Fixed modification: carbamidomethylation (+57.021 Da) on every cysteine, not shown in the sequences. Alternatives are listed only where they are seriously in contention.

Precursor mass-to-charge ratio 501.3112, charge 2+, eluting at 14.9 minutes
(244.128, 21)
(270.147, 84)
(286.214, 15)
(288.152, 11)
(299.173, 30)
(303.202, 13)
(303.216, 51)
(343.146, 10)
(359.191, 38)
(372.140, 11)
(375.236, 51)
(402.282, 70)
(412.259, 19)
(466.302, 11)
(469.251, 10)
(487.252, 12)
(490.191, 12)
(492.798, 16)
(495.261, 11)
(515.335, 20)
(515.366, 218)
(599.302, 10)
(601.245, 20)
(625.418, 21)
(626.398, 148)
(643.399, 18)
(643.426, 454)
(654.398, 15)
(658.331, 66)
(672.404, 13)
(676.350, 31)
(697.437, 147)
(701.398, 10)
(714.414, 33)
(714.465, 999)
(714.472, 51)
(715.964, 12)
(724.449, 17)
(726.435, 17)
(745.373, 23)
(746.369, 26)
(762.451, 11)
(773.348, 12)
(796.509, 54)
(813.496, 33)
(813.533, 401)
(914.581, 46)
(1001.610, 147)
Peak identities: b3-H2O (270.147) | b3 (288.152) | internal VAQ (299.173) | y2 (303.216) | b4 (359.191) | y3 (402.282) | internal VAQI (412.259) | b5 (487.252) | precursor-NH3 2+ (492.798) | y4 (515.366) | y5-NH3 (626.398) | y5 (643.426) | y6-NH3 (697.437) | y6 (714.465) | y7-NH3 (796.509) | y7 (813.533) | y8 (914.581) | precursor (1001.610)
Best hit: STVAQIVKR
ID confidence: 0.50
Alternative assignments: STVAQLVKR (prob. 0.50)
The I/L forms fit the peaks equally well.
Precursor neutral mass: 1000.608 Da

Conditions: Protein cleavage by trypsin. Tandem mass spectra were obtained on timsTOF Pro.